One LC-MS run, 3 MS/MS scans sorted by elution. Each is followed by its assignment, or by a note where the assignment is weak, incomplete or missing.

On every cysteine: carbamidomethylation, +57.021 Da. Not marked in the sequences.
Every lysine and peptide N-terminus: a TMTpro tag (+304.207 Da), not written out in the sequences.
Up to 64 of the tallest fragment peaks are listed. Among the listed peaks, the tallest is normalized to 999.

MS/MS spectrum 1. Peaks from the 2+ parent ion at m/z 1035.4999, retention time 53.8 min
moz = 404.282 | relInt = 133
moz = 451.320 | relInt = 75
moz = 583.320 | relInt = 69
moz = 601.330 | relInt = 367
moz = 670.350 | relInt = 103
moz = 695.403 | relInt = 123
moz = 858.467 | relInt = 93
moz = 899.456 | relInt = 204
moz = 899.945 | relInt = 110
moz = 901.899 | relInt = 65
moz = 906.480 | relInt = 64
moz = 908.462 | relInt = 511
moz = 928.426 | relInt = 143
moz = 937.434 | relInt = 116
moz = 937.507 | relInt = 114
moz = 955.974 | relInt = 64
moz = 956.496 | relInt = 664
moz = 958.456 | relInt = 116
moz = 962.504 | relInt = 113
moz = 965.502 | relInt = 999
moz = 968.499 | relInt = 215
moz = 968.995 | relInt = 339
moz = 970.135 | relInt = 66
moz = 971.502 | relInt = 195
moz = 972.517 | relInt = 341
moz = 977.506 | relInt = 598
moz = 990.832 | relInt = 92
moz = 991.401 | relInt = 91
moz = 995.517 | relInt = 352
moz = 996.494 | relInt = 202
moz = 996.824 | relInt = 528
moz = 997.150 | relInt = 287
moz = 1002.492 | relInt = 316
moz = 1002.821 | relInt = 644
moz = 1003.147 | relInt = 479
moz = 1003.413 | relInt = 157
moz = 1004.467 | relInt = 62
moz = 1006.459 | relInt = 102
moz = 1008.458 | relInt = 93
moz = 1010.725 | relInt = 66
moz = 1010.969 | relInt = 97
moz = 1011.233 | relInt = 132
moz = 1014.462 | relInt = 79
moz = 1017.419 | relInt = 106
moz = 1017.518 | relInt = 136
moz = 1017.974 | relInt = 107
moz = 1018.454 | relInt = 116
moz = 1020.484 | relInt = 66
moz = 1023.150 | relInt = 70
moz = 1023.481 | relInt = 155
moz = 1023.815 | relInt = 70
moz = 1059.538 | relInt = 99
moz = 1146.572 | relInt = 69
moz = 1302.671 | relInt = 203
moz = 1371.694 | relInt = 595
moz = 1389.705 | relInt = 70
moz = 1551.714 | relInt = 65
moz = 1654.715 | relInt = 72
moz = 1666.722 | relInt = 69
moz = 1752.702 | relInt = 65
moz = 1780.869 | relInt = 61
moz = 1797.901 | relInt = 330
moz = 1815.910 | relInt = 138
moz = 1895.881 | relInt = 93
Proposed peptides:
1. VYQYSNSRS[+79.9663]PSLER: very likely
2. VYQYSNSRSPS[+79.9663]LER: long shot
The site of the modification is ambiguous.
Bond coverage: 8 of 13 | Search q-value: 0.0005 | Taxon: Mus musculus
Ions assigned under the best match:
moz = 404.282 | relInt = 133 | annotation = b1+
moz = 451.320 | relInt = 75 | annotation = ?
moz = 583.320 | relInt = 69 | annotation = y5-H2O+
moz = 601.330 | relInt = 367 | annotation = y5+
moz = 670.350 | relInt = 103 | annotation = y6-H3PO4+
moz = 695.403 | relInt = 123 | annotation = b3+
moz = 858.467 | relInt = 93 | annotation = b4+
moz = 899.456 | relInt = 204 | annotation = b13-H3PO4++
moz = 899.945 | relInt = 110 | annotation = ?
moz = 901.899 | relInt = 65 | annotation = ?
moz = 906.480 | relInt = 64 | annotation = ?
moz = 908.462 | relInt = 511 | annotation = ?
moz = 928.426 | relInt = 143 | annotation = ?
moz = 937.434 | relInt = 116 | annotation = ?
moz = 937.507 | relInt = 114 | annotation = ?
moz = 955.974 | relInt = 64 | annotation = ?
moz = 956.496 | relInt = 664 | annotation = ?
moz = 958.456 | relInt = 116 | annotation = ?
moz = 962.504 | relInt = 113 | annotation = ?
moz = 965.502 | relInt = 999 | annotation = ?
moz = 968.499 | relInt = 215 | annotation = ?
moz = 968.995 | relInt = 339 | annotation = ?
moz = 970.135 | relInt = 66 | annotation = ?
moz = 971.502 | relInt = 195 | annotation = ?
moz = 972.517 | relInt = 341 | annotation = ?
moz = 977.506 | relInt = 598 | annotation = ?
moz = 990.832 | relInt = 92 | annotation = ?
moz = 991.401 | relInt = 91 | annotation = ?
moz = 995.517 | relInt = 352 | annotation = ?
moz = 996.494 | relInt = 202 | annotation = ?
moz = 996.824 | relInt = 528 | annotation = ?
moz = 997.150 | relInt = 287 | annotation = ?
moz = 1002.492 | relInt = 316 | annotation = ?
moz = 1002.821 | relInt = 644 | annotation = ?
moz = 1003.147 | relInt = 479 | annotation = ?
moz = 1003.413 | relInt = 157 | annotation = ?
moz = 1004.467 | relInt = 62 | annotation = ?
moz = 1006.459 | relInt = 102 | annotation = ?
moz = 1008.458 | relInt = 93 | annotation = ?
moz = 1010.725 | relInt = 66 | annotation = ?
moz = 1010.969 | relInt = 97 | annotation = ?
moz = 1011.233 | relInt = 132 | annotation = ?
moz = 1014.462 | relInt = 79 | annotation = ?
moz = 1017.419 | relInt = 106 | annotation = ?
moz = 1017.518 | relInt = 136 | annotation = ?
moz = 1017.974 | relInt = 107 | annotation = ?
moz = 1018.454 | relInt = 116 | annotation = ?
moz = 1020.484 | relInt = 66 | annotation = ?
moz = 1023.150 | relInt = 70 | annotation = ?
moz = 1023.481 | relInt = 155 | annotation = ?
moz = 1023.815 | relInt = 70 | annotation = ?
moz = 1059.538 | relInt = 99 | annotation = b6+
moz = 1146.572 | relInt = 69 | annotation = b7+
moz = 1302.671 | relInt = 203 | annotation = b8+
moz = 1371.694 | relInt = 595 | annotation = b9-H3PO4+
moz = 1389.705 | relInt = 70 | annotation = ?
moz = 1551.714 | relInt = 65 | annotation = ?
moz = 1654.715 | relInt = 72 | annotation = ?
moz = 1666.722 | relInt = 69 | annotation = y13+
moz = 1752.702 | relInt = 65 | annotation = ?
moz = 1780.869 | relInt = 61 | annotation = ?
moz = 1797.901 | relInt = 330 | annotation = b13-H3PO4+
moz = 1815.910 | relInt = 138 | annotation = ?
moz = 1895.881 | relInt = 93 | annotation = b13+

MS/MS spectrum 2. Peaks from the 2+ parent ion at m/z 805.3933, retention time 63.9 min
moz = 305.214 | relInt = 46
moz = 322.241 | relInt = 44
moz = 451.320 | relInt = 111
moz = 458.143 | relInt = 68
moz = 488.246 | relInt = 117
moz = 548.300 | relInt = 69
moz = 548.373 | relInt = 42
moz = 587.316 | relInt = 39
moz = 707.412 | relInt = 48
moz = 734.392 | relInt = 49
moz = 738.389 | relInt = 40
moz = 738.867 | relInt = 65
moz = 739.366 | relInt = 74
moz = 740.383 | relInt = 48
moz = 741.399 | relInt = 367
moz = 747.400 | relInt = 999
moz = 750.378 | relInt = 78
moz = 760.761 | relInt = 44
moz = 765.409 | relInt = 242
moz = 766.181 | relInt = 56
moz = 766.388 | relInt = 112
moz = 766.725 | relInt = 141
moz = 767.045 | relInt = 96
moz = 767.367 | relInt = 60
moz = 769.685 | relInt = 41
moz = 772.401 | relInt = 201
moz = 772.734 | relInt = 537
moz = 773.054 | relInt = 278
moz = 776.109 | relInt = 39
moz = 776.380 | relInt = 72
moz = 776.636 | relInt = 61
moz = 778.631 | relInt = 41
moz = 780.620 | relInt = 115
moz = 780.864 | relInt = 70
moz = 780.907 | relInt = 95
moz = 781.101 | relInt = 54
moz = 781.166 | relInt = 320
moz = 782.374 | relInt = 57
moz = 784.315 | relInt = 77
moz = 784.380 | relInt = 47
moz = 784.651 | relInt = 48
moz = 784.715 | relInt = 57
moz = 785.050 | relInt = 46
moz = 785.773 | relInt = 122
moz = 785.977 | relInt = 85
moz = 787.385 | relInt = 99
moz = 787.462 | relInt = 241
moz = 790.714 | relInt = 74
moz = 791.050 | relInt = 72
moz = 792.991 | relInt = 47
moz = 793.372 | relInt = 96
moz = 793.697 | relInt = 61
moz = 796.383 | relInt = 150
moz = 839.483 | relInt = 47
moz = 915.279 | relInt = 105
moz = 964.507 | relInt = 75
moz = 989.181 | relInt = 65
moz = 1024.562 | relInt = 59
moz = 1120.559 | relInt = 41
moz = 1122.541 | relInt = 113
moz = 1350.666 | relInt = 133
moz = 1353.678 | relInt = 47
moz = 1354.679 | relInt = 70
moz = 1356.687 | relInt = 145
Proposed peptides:
1. SSS[+79.9663]TIYVSPER: toss-up
2. SS[+79.9663]STIYVSPER: long shot
3. S[+79.9663]SSTIYVSPER: long shot
The site of the modification is ambiguous.
Taxon: Mus musculus
Ions assigned under the best match:
moz = 305.214 | relInt = 46 | annotation = whole tag
moz = 322.241 | relInt = 44 | annotation = ?
moz = 451.320 | relInt = 111 | annotation = ?
moz = 458.143 | relInt = 68 | annotation = ?
moz = 488.246 | relInt = 117 | annotation = y4+
moz = 548.300 | relInt = 69 | annotation = b3-H3PO4+
moz = 548.373 | relInt = 42 | annotation = ?
moz = 587.316 | relInt = 39 | annotation = y5+
moz = 707.412 | relInt = 48 | annotation = ?
moz = 734.392 | relInt = 49 | annotation = ?
moz = 738.389 | relInt = 40 | annotation = ?
moz = 738.867 | relInt = 65 | annotation = ?
moz = 739.366 | relInt = 74 | annotation = ?
moz = 740.383 | relInt = 48 | annotation = ?
moz = 741.399 | relInt = 367 | annotation = ?
moz = 747.400 | relInt = 999 | annotation = ?
moz = 750.378 | relInt = 78 | annotation = y6+
moz = 760.761 | relInt = 44 | annotation = ?
moz = 765.409 | relInt = 242 | annotation = ?
moz = 766.181 | relInt = 56 | annotation = ?
moz = 766.388 | relInt = 112 | annotation = ?
moz = 766.725 | relInt = 141 | annotation = ?
moz = 767.045 | relInt = 96 | annotation = ?
moz = 767.367 | relInt = 60 | annotation = ?
moz = 769.685 | relInt = 41 | annotation = ?
moz = 772.401 | relInt = 201 | annotation = ?
moz = 772.734 | relInt = 537 | annotation = ?
moz = 773.054 | relInt = 278 | annotation = ?
moz = 776.109 | relInt = 39 | annotation = ?
moz = 776.380 | relInt = 72 | annotation = ?
moz = 776.636 | relInt = 61 | annotation = ?
moz = 778.631 | relInt = 41 | annotation = ?
moz = 780.620 | relInt = 115 | annotation = ?
moz = 780.864 | relInt = 70 | annotation = ?
moz = 780.907 | relInt = 95 | annotation = ?
moz = 781.101 | relInt = 54 | annotation = ?
moz = 781.166 | relInt = 320 | annotation = ?
moz = 782.374 | relInt = 57 | annotation = ?
moz = 784.315 | relInt = 77 | annotation = ?
moz = 784.380 | relInt = 47 | annotation = ?
moz = 784.651 | relInt = 48 | annotation = ?
moz = 784.715 | relInt = 57 | annotation = ?
moz = 785.050 | relInt = 46 | annotation = ?
moz = 785.773 | relInt = 122 | annotation = ?
moz = 785.977 | relInt = 85 | annotation = ?
moz = 787.385 | relInt = 99 | annotation = ?
moz = 787.462 | relInt = 241 | annotation = ?
moz = 790.714 | relInt = 74 | annotation = ?
moz = 791.050 | relInt = 72 | annotation = ?
moz = 792.991 | relInt = 47 | annotation = ?
moz = 793.372 | relInt = 96 | annotation = ?
moz = 793.697 | relInt = 61 | annotation = ?
moz = 796.383 | relInt = 150 | annotation = precursor-H2O++
moz = 839.483 | relInt = 47 | annotation = ?
moz = 915.279 | relInt = 105 | annotation = ?
moz = 964.507 | relInt = 75 | annotation = y8+
moz = 989.181 | relInt = 65 | annotation = ?
moz = 1024.562 | relInt = 59 | annotation = b7-H3PO4+
moz = 1120.559 | relInt = 41 | annotation = y10-H3PO4+
moz = 1122.541 | relInt = 113 | annotation = b7+
moz = 1350.666 | relInt = 133 | annotation = ?
moz = 1353.678 | relInt = 47 | annotation = ?
moz = 1354.679 | relInt = 70 | annotation = ?
moz = 1356.687 | relInt = 145 | annotation = ?

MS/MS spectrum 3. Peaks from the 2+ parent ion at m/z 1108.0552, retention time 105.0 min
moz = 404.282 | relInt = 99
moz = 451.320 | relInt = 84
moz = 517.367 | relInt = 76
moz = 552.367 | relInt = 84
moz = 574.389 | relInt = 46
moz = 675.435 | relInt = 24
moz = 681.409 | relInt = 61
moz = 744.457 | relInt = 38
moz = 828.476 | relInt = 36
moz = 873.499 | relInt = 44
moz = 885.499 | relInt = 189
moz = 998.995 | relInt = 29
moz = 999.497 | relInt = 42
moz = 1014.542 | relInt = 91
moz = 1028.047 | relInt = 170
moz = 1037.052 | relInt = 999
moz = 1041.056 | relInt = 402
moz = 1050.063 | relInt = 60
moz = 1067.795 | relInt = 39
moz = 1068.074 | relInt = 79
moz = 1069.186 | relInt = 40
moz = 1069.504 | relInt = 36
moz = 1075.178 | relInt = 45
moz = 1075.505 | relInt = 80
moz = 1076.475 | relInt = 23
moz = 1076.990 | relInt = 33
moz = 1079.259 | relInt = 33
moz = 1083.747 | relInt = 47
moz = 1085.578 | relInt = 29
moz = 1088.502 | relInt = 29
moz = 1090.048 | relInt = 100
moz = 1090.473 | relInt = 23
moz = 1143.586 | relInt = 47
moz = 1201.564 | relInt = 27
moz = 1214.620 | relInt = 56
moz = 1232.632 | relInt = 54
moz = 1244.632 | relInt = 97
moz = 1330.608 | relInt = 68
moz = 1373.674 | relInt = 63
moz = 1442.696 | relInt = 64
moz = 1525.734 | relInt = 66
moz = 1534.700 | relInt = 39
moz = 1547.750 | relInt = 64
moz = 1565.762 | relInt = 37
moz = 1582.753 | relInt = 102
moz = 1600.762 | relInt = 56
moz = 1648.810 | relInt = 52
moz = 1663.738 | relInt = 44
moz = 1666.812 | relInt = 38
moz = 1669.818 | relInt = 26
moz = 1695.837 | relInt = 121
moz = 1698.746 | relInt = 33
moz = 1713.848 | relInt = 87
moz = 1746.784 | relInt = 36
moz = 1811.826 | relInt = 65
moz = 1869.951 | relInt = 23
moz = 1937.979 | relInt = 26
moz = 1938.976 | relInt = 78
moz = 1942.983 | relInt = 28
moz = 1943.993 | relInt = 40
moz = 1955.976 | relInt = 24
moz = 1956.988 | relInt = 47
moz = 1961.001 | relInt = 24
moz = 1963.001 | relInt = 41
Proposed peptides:
1. VLGTS[+79.9663]ETEEGFETK: near certain
Bond coverage: 13 of 13 | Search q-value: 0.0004 | Taxon: Mus musculus
Ions assigned:
moz = 404.282 | relInt = 99 | annotation = b1+
moz = 451.320 | relInt = 84 | annotation = y1+
moz = 517.367 | relInt = 76 | annotation = b2+
moz = 552.367 | relInt = 84 | annotation = y2+
moz = 574.389 | relInt = 46 | annotation = b3+
moz = 675.435 | relInt = 24 | annotation = b4+
moz = 681.409 | relInt = 61 | annotation = y3+
moz = 744.457 | relInt = 38 | annotation = b5-H3PO4+
moz = 828.476 | relInt = 36 | annotation = y4+
moz = 873.499 | relInt = 44 | annotation = b6-H3PO4+
moz = 885.499 | relInt = 189 | annotation = y5+
moz = 998.995 | relInt = 29 | annotation = ?
moz = 999.497 | relInt = 42 | annotation = ?
moz = 1014.542 | relInt = 91 | annotation = y6+
moz = 1028.047 | relInt = 170 | annotation = ?
moz = 1037.052 | relInt = 999 | annotation = ?
moz = 1041.056 | relInt = 402 | annotation = ?
moz = 1050.063 | relInt = 60 | annotation = ?
moz = 1067.795 | relInt = 39 | annotation = ?
moz = 1068.074 | relInt = 79 | annotation = ?
moz = 1069.186 | relInt = 40 | annotation = ?
moz = 1069.504 | relInt = 36 | annotation = ?
moz = 1075.178 | relInt = 45 | annotation = ?
moz = 1075.505 | relInt = 80 | annotation = ?
moz = 1076.475 | relInt = 23 | annotation = ?
moz = 1076.990 | relInt = 33 | annotation = ?
moz = 1079.259 | relInt = 33 | annotation = ?
moz = 1083.747 | relInt = 47 | annotation = ?
moz = 1085.578 | relInt = 29 | annotation = ?
moz = 1088.502 | relInt = 29 | annotation = ?
moz = 1090.048 | relInt = 100 | annotation = ?
moz = 1090.473 | relInt = 23 | annotation = ?
moz = 1143.586 | relInt = 47 | annotation = y7+
moz = 1201.564 | relInt = 27 | annotation = b8+
moz = 1214.620 | relInt = 56 | annotation = ?
moz = 1232.632 | relInt = 54 | annotation = b9-H3PO4+
moz = 1244.632 | relInt = 97 | annotation = y8+
moz = 1330.608 | relInt = 68 | annotation = b9+
moz = 1373.674 | relInt = 63 | annotation = y9+
moz = 1442.696 | relInt = 64 | annotation = y10-H3PO4+
moz = 1525.734 | relInt = 66 | annotation = ?
moz = 1534.700 | relInt = 39 | annotation = b11+
moz = 1547.750 | relInt = 64 | annotation = ?
moz = 1565.762 | relInt = 37 | annotation = b12-H3PO4+
moz = 1582.753 | relInt = 102 | annotation = ?
moz = 1600.762 | relInt = 56 | annotation = y12-H3PO4+
moz = 1648.810 | relInt = 52 | annotation = ?
moz = 1663.738 | relInt = 44 | annotation = b12+
moz = 1666.812 | relInt = 38 | annotation = b13-H3PO4+
moz = 1669.818 | relInt = 26 | annotation = ?
moz = 1695.837 | relInt = 121 | annotation = ?
moz = 1698.746 | relInt = 33 | annotation = y12+
moz = 1713.848 | relInt = 87 | annotation = y13-H3PO4+
moz = 1746.784 | relInt = 36 | annotation = b13-H2O+
moz = 1811.826 | relInt = 65 | annotation = y13+
moz = 1869.951 | relInt = 23 | annotation = ?
moz = 1937.979 | relInt = 26 | annotation = ?
moz = 1938.976 | relInt = 78 | annotation = ?
moz = 1942.983 | relInt = 28 | annotation = ?
moz = 1943.993 | relInt = 40 | annotation = ?
moz = 1955.976 | relInt = 24 | annotation = ?
moz = 1956.988 | relInt = 47 | annotation = ?
moz = 1961.001 | relInt = 24 | annotation = ?
moz = 1963.001 | relInt = 41 | annotation = ?

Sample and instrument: Species: Mus musculus. Sample details: material: bone marrow-derived macrophages. Peptides were generated by digestion with trypsin. MS2 spectra: CID, acquired on Orbitrap Eclipse.